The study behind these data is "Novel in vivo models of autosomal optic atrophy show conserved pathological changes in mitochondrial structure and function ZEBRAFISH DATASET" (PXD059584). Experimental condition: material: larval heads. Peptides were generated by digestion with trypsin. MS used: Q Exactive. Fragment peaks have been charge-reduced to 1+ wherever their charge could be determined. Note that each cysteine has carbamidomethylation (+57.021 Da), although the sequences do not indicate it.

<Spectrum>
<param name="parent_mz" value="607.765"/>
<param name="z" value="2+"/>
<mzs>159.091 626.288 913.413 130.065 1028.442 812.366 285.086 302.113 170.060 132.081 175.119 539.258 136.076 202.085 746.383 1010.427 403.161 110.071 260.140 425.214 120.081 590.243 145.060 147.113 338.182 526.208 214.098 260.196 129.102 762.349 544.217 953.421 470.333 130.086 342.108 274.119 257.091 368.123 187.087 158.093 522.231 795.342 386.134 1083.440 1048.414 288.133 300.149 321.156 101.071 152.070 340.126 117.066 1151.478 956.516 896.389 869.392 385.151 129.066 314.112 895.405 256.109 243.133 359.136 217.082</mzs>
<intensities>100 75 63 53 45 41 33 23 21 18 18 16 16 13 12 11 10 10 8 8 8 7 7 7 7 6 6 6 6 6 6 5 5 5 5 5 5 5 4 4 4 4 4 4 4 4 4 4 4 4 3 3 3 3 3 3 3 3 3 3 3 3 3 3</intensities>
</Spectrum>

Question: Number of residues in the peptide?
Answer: 9 residues.

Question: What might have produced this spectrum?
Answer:
#1 WDTWSNSYR - very strong, 99%

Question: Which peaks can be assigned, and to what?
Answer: 175.119 = y1, 338.182 = y2, 425.214 = y3, 539.258 = y4, 626.288 = y5, 812.366 = y6, 913.413 = y7, 1028.442 = y8, 302.113 = b2, 403.161 = b3, 158.093 = y1-NH3, 321.156 = y2-NH3, 522.231 = y4-NH3, 795.342 = y6-NH3, 895.405 = y7-H2O, 896.389 = y7-NH3, 1010.427 = y8-H2O, 385.151 = b3-H2O, 274.119 = a2, 217.082 = int(DT), 260.140 = int(TW-CO), 288.133 = int(TW), 136.076 = Y immonium, 159.091 = W immonium

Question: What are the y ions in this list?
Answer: y1, y2, y3, y4, y5, y6, y7 and y8.

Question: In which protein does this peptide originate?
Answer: Beta-crystallin B1 (crybb1, Q6DGZ8), residues 106 to 114.